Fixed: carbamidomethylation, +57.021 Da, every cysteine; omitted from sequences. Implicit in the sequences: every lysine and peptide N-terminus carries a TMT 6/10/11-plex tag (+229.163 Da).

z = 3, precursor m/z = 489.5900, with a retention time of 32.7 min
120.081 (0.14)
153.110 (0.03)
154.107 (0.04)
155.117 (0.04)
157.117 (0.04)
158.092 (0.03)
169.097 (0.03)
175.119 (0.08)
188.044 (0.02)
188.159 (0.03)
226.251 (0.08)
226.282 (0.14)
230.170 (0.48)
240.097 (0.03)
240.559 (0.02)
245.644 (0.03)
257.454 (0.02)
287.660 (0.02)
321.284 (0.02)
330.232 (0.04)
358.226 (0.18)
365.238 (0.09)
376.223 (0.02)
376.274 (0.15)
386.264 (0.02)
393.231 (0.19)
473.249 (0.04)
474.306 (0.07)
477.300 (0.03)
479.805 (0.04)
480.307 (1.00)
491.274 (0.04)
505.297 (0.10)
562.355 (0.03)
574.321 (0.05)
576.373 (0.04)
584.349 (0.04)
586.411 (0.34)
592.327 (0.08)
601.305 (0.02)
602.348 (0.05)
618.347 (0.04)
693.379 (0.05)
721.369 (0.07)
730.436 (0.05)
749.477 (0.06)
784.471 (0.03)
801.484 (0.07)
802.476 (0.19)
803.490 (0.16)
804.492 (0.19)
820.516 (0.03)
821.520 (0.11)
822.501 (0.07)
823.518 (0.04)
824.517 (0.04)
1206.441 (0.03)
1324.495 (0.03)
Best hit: QFSEQQPAFR (0.99)
Modified residues: only the fixed ones
Theoretical neutral mass: 1465.7517 Da
Precursor mass error: -2.4 ppm
Share of listed intensity explained: 31%
Bond coverage: 8 of 9
From protein: Volume-regulated anion channel subunit LRRC8C (LRRC8C, Q8TDW0)
Species: Homo sapiens
Residues whose order the peaks leave open: A8-F9
Annotated peaks:
- immonium F, 120.081
- y1-NH3, 158.092
- y1, 175.119
- intact tag, 230.170
- y4 2+, 245.644
- a1, 330.232
- b1, 358.226
- y3, 393.231
- y4-NH3, 473.249
- a2, 477.300
- b2, 505.297
- b3-H2O, 574.321
- b3, 592.327
- y5-NH3, 601.305
- y5, 618.347
- a4, 693.379
- b4, 721.369

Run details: Species of origin: Homo sapiens. Sample details: strain: SaOS-2; material: osteosarcoma cells; tmt mix: MST4 overexpression and empty vector control, three replicates each. The digest was prepared with trypsin. Precursors were fragmented using HCD; instrument: Orbitrap Fusion.